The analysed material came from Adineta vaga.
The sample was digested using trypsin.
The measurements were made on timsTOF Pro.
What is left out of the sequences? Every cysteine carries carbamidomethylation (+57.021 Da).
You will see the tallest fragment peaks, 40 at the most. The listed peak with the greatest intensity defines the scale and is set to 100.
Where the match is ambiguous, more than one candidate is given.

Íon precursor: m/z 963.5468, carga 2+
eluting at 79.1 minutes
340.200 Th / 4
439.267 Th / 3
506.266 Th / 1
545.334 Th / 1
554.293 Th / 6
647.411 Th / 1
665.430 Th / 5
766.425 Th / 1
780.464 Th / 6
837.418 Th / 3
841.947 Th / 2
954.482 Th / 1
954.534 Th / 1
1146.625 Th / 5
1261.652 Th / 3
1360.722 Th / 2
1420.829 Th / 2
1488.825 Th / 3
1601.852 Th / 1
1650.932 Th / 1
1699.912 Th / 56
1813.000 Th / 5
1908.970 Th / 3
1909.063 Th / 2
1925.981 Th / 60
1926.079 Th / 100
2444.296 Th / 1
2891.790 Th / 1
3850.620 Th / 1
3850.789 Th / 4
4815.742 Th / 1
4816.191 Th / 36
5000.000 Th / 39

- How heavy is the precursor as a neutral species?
  Mass (neutral) 1925.079 Da, computed as (m/z − 1.00728) × 2.

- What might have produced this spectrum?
  ILPNKVDPLVSLMMVEK
Assignment confidence: very strong

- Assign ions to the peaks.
  506.266  y4
837.418  y7
1146.625  y10
1261.652  y11
1360.722  y12
1488.825  y13
1699.912  y15
1813.000  y16
665.430  b6
780.464  b7
439.267  b8(2+)
545.334  b10(2+)
1420.829  b13
1650.932  b15
841.947  y15-NH3(2+)
954.534  parent-H2O(2+)
1926.079  parent
340.200  PNK internal
554.293  PNKVD internal

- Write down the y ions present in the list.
  y4, y7, y10, y11, y12, y13, y15 and y16.